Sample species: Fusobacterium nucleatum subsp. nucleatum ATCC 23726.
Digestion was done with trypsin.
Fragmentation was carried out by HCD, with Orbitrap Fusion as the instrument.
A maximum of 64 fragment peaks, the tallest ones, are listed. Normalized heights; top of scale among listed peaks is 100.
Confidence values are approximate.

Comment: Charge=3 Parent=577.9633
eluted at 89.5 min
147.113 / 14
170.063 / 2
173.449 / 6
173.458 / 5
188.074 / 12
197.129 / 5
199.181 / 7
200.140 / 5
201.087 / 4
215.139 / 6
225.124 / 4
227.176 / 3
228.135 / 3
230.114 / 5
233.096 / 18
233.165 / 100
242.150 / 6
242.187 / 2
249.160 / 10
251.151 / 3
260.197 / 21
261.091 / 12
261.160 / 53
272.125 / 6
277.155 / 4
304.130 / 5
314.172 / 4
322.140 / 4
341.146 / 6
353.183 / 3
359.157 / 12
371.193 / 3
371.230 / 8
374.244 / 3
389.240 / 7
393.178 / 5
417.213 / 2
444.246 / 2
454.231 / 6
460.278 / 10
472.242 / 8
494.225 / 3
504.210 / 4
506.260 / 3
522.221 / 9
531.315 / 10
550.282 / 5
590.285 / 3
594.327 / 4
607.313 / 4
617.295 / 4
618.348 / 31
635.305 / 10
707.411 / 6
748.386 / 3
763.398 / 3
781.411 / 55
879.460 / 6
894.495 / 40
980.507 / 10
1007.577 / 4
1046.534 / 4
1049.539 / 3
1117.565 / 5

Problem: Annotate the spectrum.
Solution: y1+ at 147.113 | y2+ at 260.197 | y5+ at 594.327 | y6+ at 707.411 | y8+ at 879.460 | y9+ at 980.507 | y10+ at 1117.565 | b2+ at 261.091 | y2-H2O+ at 242.187 | y10-H2O++ at 550.282 | y11-NH3++ at 607.313 | a2+ at 233.096

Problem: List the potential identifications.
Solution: MELQLHTGDIGNYLK
ID confidence: confident
Probable second peptide in the scan: FLIYSAAELK/2 at m/z 577.83, with b2+ at 261.160 | b3+ at 374.244 | y3+ at 389.240 | y4+ at 460.278 | y5+ at 531.315 | y6+ at 618.348 | y7+ at 781.411 | y8+ at 894.495 | y9+ at 1007.577